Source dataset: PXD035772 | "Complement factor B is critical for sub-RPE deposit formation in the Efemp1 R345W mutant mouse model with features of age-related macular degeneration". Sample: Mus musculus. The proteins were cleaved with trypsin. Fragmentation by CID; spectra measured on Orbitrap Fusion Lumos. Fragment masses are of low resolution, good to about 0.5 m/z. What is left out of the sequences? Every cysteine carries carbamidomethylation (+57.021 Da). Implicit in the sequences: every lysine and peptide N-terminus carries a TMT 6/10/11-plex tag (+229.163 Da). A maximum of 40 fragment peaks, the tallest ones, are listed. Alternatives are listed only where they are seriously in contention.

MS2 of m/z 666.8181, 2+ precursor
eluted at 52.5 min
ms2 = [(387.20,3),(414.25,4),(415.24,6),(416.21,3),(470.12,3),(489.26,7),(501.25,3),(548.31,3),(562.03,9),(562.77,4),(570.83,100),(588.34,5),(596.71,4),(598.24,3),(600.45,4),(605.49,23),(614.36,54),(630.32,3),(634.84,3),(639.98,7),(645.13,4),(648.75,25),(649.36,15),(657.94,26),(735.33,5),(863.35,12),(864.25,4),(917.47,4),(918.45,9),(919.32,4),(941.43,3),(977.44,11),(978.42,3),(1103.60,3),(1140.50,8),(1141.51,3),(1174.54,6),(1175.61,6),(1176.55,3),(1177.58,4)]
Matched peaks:
* 470.12 = y4+
* 598.24 = y6+
* 414.25 = b2+
* 501.25 = b3+
* 588.34 = b4+
* 735.33 = b5+
* 863.35 = b7+
* 977.44 = b8+
* 1140.50 = b9+
* 657.94 = precursor-H2O++
* 864.25 = b7+ isotope
* 978.42 = b8+ isotope
* 1141.51 = b9+ isotope
Putative peptide: ALSSM[+15.9949]GANYSS 99%
Error: -1.0 ppm
Share of listed intensity explained: 22%
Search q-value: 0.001
Organism: Mus musculus
Order not shown by the fragments: A1-L2, G6-A7